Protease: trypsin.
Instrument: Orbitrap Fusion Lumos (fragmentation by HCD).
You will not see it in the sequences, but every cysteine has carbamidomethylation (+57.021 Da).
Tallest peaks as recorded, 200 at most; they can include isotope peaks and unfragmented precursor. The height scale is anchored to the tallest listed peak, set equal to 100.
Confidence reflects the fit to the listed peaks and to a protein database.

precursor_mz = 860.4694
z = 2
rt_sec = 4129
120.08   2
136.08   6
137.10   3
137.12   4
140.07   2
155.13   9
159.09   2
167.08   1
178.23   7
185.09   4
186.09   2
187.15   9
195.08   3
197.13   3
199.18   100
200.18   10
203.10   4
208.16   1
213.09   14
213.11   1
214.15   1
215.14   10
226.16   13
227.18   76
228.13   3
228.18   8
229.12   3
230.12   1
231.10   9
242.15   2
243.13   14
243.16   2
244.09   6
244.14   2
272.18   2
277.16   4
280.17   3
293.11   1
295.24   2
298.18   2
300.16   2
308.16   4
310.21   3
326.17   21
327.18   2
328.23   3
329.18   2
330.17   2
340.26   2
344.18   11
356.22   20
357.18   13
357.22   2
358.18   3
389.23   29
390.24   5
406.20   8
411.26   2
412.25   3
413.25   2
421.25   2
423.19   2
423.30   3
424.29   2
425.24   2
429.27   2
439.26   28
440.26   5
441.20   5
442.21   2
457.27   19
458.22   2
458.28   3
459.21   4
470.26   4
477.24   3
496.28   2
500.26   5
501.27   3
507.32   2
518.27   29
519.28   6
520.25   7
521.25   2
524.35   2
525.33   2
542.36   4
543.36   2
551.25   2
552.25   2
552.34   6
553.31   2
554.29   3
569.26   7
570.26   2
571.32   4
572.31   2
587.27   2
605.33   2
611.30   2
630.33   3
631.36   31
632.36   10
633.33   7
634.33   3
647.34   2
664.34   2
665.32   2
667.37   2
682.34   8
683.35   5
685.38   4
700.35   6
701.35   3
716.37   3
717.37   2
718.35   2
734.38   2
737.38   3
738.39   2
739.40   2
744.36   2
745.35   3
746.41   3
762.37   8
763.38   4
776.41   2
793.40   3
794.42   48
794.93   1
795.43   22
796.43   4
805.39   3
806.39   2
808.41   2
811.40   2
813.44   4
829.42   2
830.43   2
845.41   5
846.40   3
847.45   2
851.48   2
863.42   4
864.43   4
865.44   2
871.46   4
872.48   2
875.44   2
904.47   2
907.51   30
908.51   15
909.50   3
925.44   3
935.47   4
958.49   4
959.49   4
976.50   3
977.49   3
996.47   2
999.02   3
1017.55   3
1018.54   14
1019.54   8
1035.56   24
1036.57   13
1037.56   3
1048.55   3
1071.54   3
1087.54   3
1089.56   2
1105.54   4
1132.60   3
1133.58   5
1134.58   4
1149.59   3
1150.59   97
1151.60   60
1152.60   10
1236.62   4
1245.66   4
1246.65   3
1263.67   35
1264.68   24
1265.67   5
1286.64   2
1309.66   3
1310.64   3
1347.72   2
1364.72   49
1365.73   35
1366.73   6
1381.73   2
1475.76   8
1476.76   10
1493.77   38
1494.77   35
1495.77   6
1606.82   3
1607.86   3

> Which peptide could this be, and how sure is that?
LLETIDQLYLEYAK[+8.0142]
Chance of being right: 99%
Other possibilities: -

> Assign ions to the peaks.
199.18 [a2]; 1150.59 [y9]; 227.18 [b2]; 1151.60 [y9 M+1]; 1364.72 [y11]; 794.42 [y6]; 1493.77 [y12]; 1263.67 [y10]; 1365.73 [y11 M+1]; 1494.77 [y12 M+1]; 631.36 [y5]; 907.51 [y7]; 518.27 [y4]; 389.23 [y3]; 439.26 [b4-18]; 1264.68 [y10 M+1]; 1035.56 [y8]; 795.43 [y6 M+1]; 326.17 [int. LET-18]; 356.22 [b3]; 457.27 [b4]; 908.51 [y7 M+1]; 243.13 [int. LE]; 1018.54 [y8-17]; 213.09 [int. ET-18]; 226.16 [y2]; 1036.57 [y8 M+1]; 357.18 [int. IDQ]; 344.18 [int. LET]; 1476.76 [b12-18]; 200.18 [a2 M+1]; 632.36 [y5 M+1]; 215.14 [int. TI]; 1152.60 [y9 M+2]; 231.10 [int. ET]; 187.15 [int. TI-28]; 155.13 [y1]; 228.18 [b2 M+1]; 406.20 [int. YLE]; 1019.54 [y8-17 M+1]; 1475.76 [y12-18]; 569.26 [int. YLEY]; 1495.77 [y12 M+2]; 244.09 [int. DQ]; 519.28 [y4 M+1]; 1366.73 [y11 M+2]; 136.08 [imm(Y)]; 552.34 [b5-18]; 1133.58 [y9-17]; 440.26 [b4-18 M+1]; 500.26 [y4-18]; 390.24 [y3 M+1]; 796.43 [y6 M+2]; 137.12 [y1-18]; 277.16 [int. LY]; 203.10 [int. ET-28]; 1134.58 [y9-17 M+1]; 813.44 [b7]; 1245.66 [y10-18]; 685.38 [b6]; 459.21 [int. ETID]; 470.26 [int. IDQL]; 909.50 [y7 M+2]; 1017.55 [y8-18]; 328.23 [a3]; 229.12 [int. ID]; 477.24 [int. LEYA]; 1037.56 [y8 M+2]; 197.13 [int. TI-18]; 330.17 [int. TID]; 429.27 [a4]; 570.26 [int. YLEY M+1]; 357.22 [b3 M+1]; 667.37 [b6-18]; 242.15 [int. QL]; 244.14 [int. LE M+1]; 776.41 [y6-18]; 327.18 [int. LET-18 M+1]; 214.15 [int. QL-28]; 208.16 [y2-18]; 293.11 [int. EY]

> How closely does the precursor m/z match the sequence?
The calculated m/z equals 860.4684; accordingly, the error equals +1.2 ppm.

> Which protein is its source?
Alpha-actinin-1 (ACTN1, P12814), residues 503 to 516.